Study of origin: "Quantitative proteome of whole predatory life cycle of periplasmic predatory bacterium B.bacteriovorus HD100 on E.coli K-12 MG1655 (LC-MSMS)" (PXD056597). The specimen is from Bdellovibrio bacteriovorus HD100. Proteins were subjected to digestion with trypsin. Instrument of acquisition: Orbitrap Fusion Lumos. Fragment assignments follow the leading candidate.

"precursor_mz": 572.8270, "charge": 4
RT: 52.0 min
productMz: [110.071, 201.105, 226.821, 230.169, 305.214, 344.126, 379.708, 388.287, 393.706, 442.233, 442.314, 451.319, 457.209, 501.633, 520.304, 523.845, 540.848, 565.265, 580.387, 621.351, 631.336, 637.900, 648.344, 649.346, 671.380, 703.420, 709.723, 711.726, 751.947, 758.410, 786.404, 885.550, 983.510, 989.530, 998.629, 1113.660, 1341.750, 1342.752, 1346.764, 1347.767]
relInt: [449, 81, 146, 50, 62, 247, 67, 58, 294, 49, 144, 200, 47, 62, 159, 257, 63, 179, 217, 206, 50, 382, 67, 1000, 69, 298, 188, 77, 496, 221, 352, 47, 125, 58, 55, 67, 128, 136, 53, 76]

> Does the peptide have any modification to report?
Yes. Modification(s): a TMTpro tag on the N-terminus, a TMTpro tag on K11 and a TMTpro tag on K12.

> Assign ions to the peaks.
451.319: y1; 442.314: y2 2+; 523.845: y3 2+; 580.387: y4 2+; 637.900: y5 2+; 703.420: y6 2+; 751.947: y7 2+; 501.633: y7 3+; 520.304: b3; 649.346: b4; 786.404: b5; 393.706: b5 2+; 442.233: b6 2+; 565.265: b8 2+; 631.336: b4-H2O; 621.351: a4; 758.410: a5; 344.126: internal-PMD; 457.209: internal-PMDL; 110.071: immonium H; 305.214: cleaved tag

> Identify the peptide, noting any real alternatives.
(tmtpro)-GGTEHPMDLYK(tmtpro)K(tmtpro)
Posterior probability: 99%

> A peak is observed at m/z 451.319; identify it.
m/z 451.319 is assigned as y1, that is, the last residue (K), charge 1+.

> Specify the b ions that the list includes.
b3, b4, b5, b6 and b8.